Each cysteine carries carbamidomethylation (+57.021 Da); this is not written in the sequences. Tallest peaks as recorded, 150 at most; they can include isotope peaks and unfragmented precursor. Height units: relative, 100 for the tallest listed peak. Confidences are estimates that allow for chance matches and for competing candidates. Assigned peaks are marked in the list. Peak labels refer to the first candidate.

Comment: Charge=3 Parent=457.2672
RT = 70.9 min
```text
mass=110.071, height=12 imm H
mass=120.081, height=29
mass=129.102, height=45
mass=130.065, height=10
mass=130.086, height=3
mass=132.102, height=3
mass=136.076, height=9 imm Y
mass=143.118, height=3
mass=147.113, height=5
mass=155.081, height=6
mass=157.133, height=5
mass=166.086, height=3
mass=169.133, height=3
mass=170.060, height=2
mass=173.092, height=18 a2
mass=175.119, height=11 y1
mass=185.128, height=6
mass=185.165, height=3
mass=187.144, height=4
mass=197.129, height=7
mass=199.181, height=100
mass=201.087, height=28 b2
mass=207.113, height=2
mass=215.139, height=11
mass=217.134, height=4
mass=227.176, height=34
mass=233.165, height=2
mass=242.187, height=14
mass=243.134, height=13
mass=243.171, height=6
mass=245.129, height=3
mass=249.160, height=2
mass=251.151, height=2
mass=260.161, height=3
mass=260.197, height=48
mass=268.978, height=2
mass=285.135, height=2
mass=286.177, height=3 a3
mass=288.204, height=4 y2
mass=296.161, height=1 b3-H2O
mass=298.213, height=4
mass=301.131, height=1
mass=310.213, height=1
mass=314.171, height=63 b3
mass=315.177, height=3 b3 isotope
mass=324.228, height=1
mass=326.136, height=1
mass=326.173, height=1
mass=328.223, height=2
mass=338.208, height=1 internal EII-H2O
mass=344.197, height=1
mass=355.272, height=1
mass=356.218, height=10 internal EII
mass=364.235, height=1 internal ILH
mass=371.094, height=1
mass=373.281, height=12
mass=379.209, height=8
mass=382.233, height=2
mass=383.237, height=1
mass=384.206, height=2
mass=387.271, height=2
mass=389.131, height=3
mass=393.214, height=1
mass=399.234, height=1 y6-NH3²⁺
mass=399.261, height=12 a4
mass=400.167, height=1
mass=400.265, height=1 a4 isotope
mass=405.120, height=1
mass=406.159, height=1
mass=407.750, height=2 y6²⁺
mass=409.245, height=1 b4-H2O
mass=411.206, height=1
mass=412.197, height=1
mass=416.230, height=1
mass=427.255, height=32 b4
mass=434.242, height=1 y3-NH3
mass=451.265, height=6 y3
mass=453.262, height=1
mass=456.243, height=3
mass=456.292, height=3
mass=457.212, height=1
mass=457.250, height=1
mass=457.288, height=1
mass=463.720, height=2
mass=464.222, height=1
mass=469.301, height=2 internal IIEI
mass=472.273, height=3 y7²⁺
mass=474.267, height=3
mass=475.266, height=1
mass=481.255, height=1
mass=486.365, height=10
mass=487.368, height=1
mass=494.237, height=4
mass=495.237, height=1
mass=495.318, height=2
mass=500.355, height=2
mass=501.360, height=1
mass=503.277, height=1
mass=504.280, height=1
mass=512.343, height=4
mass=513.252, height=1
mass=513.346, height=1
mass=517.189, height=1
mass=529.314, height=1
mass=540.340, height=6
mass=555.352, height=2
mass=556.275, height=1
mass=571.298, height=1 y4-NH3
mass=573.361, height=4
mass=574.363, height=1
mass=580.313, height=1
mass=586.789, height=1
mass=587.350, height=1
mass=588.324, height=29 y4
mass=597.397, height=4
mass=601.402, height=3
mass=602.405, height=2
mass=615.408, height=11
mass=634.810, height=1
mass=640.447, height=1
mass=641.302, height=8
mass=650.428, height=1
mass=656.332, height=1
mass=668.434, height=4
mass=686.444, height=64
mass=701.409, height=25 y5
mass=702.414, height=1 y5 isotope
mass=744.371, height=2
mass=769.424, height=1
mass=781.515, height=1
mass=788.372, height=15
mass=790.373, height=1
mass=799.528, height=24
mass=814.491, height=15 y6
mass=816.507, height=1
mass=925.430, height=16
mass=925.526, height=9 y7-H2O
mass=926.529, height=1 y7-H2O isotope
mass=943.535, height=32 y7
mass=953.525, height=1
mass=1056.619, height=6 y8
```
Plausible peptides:
#1 AEIIEILHYLR | secure, 99%
Modifications: none
Precursor mass error: +2.4 ppm
Backbone bonds with an ion: 9 of 10
Neutral mass: 1368.780 Da
Order not shown by the fragments: A1-E2

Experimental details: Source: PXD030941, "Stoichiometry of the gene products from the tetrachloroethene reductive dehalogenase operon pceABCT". The sample was digested using trypsin. For these measurements the instrument was Orbitrap Exploris 480.